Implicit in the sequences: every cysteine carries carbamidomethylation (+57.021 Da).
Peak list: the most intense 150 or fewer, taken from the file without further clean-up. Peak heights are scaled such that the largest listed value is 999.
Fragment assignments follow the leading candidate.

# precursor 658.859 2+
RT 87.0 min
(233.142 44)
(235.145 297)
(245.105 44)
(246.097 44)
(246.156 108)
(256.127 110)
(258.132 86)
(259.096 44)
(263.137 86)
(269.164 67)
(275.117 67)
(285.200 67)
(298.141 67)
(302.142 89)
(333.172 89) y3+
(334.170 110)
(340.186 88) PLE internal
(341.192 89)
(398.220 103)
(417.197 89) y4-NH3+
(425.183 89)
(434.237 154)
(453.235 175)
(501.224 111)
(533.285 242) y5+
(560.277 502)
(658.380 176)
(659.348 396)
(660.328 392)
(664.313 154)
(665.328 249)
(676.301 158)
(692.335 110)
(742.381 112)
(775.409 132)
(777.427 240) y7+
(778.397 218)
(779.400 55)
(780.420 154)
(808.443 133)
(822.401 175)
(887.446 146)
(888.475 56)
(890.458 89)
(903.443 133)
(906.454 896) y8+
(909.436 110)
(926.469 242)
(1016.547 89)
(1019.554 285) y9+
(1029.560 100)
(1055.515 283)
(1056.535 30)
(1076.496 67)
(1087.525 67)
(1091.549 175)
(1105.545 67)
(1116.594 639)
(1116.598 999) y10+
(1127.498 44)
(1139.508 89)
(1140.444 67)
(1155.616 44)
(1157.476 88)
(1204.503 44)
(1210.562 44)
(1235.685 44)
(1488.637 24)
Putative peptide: TVPLEIMVTGEK (confident)
PTMs: none; Elemental formula: C58H101N13O19S; Calculated monoisotopic mass: 1315.7057 Da; Explained intensity: 27%; Precursor neutral mass: 1315.703 Da

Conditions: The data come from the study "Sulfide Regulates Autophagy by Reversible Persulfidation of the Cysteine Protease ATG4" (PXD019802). The sample was sourced from Arabidopsis thaliana. The sample: genotype: wild type; material: leaf; treatment: abscisic acid; time: 3 h; medium: soil; extract: persulfidated proteins (tag-switch, streptavidin enrichment). Peptides were generated by digestion with trypsin. Instrument used: TripleTOF 5600.